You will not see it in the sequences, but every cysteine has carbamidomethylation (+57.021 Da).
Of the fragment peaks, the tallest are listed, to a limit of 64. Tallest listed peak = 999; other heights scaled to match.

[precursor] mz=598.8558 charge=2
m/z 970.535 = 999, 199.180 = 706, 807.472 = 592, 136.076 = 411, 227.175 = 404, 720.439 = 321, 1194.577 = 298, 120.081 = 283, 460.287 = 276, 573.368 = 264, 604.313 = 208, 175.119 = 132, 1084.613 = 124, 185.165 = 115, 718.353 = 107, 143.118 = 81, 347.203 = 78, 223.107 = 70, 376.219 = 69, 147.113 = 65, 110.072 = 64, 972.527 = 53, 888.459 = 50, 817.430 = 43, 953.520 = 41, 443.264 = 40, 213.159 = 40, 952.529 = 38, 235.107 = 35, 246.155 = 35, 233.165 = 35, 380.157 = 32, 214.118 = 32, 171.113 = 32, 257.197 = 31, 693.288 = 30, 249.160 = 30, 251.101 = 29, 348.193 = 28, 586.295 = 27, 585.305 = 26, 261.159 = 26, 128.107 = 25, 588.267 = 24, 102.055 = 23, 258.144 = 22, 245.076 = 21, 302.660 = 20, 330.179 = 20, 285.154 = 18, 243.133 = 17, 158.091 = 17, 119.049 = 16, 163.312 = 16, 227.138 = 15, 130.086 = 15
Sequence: LLYSFILTAR
ID confidence: 0.99
Mods: none
Elemental formula: C58H93N13O14
Share of listed intensity explained: 73%
Cleavages seen: 8 of 9
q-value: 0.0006
Protein's organism: Drosophila melanogaster
Stretches of unproven order: none
Marked peaks:
ion	m/z
y1	175.119
y2	246.155
y3	347.203
y4	460.287
y5	573.368
y6	720.439
y7	807.472
y8	970.535
b2	227.175
y1-NH3	158.091
y3-NH3	330.179
y4-NH3	443.264
y8-H2O	952.529
a2	199.180
int(YS-CO)	223.107
int(FI-CO)	233.165
int(SF)	235.107
int(YS)	251.101
int(FI)	261.159
int(SFI)	348.193
immonium F	120.081
immonium Y	136.076
Probable second peptide in the scan: VIEDMFGIAVNPMTQK (3+), giving y1 147.113, b2 213.159, y3 376.219, b5 588.267, y5 604.313, y6 718.353, y8 888.459

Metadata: Sample origin: Drosophila melanogaster. The sample: strain: w1118; material: sperm from seminal vesicles; time: 7 days old; medium: cornmeal medium. Protein digestion was performed with trypsin. Spectra were acquired on Q Exactive.